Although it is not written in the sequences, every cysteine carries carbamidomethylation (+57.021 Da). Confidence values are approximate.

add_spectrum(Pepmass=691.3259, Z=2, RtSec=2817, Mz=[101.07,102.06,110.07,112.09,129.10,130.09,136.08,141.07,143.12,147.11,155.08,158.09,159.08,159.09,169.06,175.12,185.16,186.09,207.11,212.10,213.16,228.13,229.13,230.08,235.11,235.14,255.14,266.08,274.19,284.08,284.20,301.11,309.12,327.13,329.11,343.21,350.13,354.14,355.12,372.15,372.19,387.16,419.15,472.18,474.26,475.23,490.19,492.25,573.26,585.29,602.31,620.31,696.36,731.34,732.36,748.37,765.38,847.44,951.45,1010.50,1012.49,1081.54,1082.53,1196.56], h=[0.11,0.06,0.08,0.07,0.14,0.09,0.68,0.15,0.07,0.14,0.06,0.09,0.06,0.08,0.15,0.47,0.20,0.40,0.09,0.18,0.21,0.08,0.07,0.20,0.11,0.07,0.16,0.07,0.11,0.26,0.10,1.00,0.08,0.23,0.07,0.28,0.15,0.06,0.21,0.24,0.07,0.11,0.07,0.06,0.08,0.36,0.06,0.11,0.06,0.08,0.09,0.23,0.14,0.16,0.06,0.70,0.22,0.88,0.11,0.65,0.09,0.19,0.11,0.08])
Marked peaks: 175.12 = y1; 274.19 = y2; 492.25 = y3; 620.31 = y4; 748.37 = y5; 847.44 = y6; 1010.50 = y7; 1081.54 = y8; 1196.56 = y9; 186.09 = b2; 301.11 = b3; 372.15 = b4; 475.23 = y3-NH3; 731.34 = y5-NH3; 169.06 = b2-NH3; 284.08 = b3-NH3; 354.14 = b4-H2O; 355.12 = b4-NH3; 158.09 = a2; 207.11 = internal AY-CO; 228.13 = internal VQ; 230.08 = internal ND; 235.11 = internal AY; 350.13 = internal DAY; 101.07 = imm Q; 112.09 = imm R-NH3; 136.08 = imm Y; 159.09 = imm W
Suggested sequence: ANDAYVQQW[Dioxidation]VR [strong, 90%]
Modifications: dioxidation on W9
Elemental formula: C60H88N18O20
Monoisotopic mass: 1380.6422 Da
Bond coverage: 9 of 10
From protein: Alginate export domain-containing protein (NITMOv2_4425, A0A0K2GIM6)
Position in protein: 122-132
Species: Nitrospira moscoviensis
Observed mass: 1380.637 Da

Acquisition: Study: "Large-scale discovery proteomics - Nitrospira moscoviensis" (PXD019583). Origin (species): Nitrospira moscoviensis. The sample: run type: fraction series; strain: M-1; genome: NZ_CP011801.1; material: cells; medium: NOB mineral salts medium with nitrite; setting: membrane bioreactor, steady state; extract: soluble protein fraction, high pH reversed-phase fractionated; fraction: high pH fraction 3. Peptides were produced with trypsin as the protease. Instrument used: Q Exactive.